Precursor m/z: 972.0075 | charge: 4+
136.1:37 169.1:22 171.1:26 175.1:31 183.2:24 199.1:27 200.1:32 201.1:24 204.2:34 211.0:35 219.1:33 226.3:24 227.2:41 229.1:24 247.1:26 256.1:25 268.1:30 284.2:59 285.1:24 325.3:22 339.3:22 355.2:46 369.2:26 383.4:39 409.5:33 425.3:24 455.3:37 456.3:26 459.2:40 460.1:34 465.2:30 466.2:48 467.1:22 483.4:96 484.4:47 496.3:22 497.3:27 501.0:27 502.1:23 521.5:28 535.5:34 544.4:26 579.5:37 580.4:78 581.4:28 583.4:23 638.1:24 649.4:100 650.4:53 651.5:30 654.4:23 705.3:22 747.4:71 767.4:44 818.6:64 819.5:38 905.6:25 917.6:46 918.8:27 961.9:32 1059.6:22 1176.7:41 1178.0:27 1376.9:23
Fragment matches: nothing assigned
Best match: no confident match

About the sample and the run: The specimen is from Mus musculus. The mass spectrometer used for acquisition was Orbitrap Fusion Lumos. Low-resolution MS/MS; allow 0.5 m/z on fragment masses.